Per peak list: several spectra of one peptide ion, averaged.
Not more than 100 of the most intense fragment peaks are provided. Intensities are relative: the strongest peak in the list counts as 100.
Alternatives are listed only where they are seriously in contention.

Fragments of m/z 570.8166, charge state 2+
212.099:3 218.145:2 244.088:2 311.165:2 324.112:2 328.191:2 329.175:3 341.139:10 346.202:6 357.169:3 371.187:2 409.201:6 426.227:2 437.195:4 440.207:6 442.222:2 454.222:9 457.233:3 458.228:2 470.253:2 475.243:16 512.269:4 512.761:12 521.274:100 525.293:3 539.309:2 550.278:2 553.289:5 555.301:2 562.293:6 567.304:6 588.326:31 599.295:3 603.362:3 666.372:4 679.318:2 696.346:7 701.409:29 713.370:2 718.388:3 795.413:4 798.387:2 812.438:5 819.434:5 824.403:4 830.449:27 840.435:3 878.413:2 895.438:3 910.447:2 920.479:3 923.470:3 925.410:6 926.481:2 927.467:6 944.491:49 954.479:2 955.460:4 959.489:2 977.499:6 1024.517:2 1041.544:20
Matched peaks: {"y2 +AK": 218.145, "y3 +Q": 346.202, "y4 +E": 475.243, "y5 +L": 588.326, "y6 +L": 701.409, "y7 +E": 830.449, "y8 +N": 944.491, "y9 +P": 1041.544, "y9^2+": 521.274, "b3 +VPN": 311.165, "b4 +E": 440.207, "b5 +L": 553.289, "b6 +L": 666.372, "b7 +E": 795.413, "b8 +Q": 923.470, "y3-H2O": 328.191, "y3-NH3": 329.175, "y4-H2O": 457.233, "y7-H2O": 812.438, "y8-H2O": 926.481, "y8-NH3": 927.467, "y9-NH3": 1024.517, "y9-H2O^2+": 512.269, "y9-NH3^2+": 512.761, "a5": 525.293, "parent-NH3^2+": 562.293, "PN internal": 212.099, "NE internal": 244.088, "PNE internal": 341.139, "NEL internal": 357.169, "LEQ internal": 371.187, "LEQA internal": 442.222, "PNEL internal": 454.222, "NELL internal": 470.253, "PNELL internal": 567.304, "PNELLE internal": 696.346, "y4-H2O 13C": 458.228}
Candidate sequences: {"VPNELLEQAK": "99%"}
Mods: none | Chemical formula: C50H85N13O17 | Theoretical neutral mass: 1139.6186 Da | Cleavages seen: 8 of 9

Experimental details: Organism(s): Zea mays. The peptide ions were fragmented by CID.